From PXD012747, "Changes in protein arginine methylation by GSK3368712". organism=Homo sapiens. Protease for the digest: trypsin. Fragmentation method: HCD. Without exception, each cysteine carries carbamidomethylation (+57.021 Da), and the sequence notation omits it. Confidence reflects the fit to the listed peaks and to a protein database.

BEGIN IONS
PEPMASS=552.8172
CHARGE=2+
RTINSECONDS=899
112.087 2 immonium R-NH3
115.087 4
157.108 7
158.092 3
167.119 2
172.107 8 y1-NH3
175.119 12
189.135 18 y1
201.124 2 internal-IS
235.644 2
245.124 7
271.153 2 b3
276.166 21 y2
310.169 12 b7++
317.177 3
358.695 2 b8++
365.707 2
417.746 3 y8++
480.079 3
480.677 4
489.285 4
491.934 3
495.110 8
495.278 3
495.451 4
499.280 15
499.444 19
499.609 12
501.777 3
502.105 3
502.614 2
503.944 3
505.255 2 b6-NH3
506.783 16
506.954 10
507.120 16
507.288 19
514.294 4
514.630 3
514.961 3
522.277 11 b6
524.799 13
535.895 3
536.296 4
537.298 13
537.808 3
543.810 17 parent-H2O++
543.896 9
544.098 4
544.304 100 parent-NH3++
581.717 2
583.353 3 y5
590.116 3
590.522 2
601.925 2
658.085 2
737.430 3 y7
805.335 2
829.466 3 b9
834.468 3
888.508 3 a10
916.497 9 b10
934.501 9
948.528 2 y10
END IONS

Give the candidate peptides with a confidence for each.
1. RGGPPGPPISR(me) | 0.99

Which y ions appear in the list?
y1, y2, y5, y7, y8 and y10.

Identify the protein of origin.
Eukaryotic translation initiation factor 4 gamma 1 (EIF4G1, Q04637), residues 1032 to 1042.

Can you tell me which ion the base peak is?
Identity of m/z 544.304: parent-NH3++ - the whole peptide after loss of ammonia.